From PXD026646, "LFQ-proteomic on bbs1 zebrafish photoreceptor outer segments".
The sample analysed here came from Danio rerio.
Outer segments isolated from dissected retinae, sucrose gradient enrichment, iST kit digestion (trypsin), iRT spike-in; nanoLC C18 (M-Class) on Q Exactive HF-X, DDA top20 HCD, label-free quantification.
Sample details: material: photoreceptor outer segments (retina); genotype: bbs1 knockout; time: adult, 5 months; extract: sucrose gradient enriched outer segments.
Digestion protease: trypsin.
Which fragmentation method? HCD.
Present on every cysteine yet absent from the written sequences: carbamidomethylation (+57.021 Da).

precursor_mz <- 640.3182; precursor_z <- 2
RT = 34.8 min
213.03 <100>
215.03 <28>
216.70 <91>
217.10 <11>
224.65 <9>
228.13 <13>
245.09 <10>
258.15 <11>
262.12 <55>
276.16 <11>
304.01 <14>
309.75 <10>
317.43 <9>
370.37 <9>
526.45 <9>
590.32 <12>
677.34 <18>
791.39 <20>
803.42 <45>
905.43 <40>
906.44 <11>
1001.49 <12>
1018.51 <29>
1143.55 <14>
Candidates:
- FNLNNSSQVEK	firm
Modifications: none
Formula: C54H86N16O20
Calculated mass: 1278.6204 Da
Precursor error: +1.1 ppm
Intensity explained: 37%
Backbone bonds with an ion: 6 of 10
Ions assigned:
  276.16 y2 +EK
  590.32 y5 +SQV
  677.34 y6 +S
  791.39 y7 +N
  1018.51 y9 +LN
  262.12 b2 +FN
  905.43 b8
  258.15 y2-18
  1001.49 y9-17
  245.09 b2-17